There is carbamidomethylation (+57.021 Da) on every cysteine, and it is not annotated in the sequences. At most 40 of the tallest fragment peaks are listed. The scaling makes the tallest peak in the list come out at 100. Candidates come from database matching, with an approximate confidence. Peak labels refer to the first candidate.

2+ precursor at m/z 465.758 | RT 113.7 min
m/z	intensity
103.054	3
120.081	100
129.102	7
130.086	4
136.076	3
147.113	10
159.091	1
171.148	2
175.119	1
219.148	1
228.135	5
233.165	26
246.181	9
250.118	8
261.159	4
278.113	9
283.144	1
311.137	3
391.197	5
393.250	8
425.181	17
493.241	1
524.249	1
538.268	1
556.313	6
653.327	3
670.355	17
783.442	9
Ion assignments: y1 147.11, y2 246.18, y3 393.25, y4 556.31, y5 670.36, y6 783.44, b2 261.16, b4 538.27, y1-H2O 129.10, y1-NH3 130.09, y5-NH3 653.33, a2 233.17, int(LN) 228.14, int(NY-CO) 250.12, int(NY) 278.11, int(YF-CO) 283.14, int(YF) 311.14, int(LNY) 391.20, int(NYF) 425.18, int(NYFV) 524.25, imm. F 120.08, imm. Y 136.08
Candidate sequences: {"FLNYFVK": 0.99}
PTMs: none
Monoisotopic mass: 929.5011 Da
Cleavages seen: 6 of 6
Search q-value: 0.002

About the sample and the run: Cleavage enzyme: trypsin. Acquisition was done on Q Exactive.